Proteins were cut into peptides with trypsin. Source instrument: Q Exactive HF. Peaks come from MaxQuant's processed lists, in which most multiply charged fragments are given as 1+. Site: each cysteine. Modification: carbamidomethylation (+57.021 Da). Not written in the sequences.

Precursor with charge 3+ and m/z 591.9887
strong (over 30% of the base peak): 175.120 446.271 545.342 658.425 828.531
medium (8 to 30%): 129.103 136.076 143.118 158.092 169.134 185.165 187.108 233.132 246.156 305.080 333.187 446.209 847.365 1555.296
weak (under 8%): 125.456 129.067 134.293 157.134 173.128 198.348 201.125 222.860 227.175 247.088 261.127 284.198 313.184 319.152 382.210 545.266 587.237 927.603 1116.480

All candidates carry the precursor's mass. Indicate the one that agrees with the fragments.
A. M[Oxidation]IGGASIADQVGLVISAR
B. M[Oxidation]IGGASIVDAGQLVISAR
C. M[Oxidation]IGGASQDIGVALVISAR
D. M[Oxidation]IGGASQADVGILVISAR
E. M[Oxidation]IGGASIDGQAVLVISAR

D fits best. Ion matches (b and y): 8 for A, 8 for B, 9 for C, 11 for D and 9 for E.

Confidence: 99%
Labelled peaks:
- internal GA, 129.067
- y1-NH3, 158.092
- internal IS-CO, 173.128
- y1, 175.120
- internal IS, 201.125
- internal IL, 227.175
- a2, 233.132
- y2, 246.156
- b2, 261.127
- internal GIL, 284.198
- y3, 333.187
- b5-CH4SO, 382.210
- b5, 446.209
- y4, 446.271
- y5, 545.342
- y6, 658.425
- y8, 828.531
- b9, 847.365
- y9, 927.603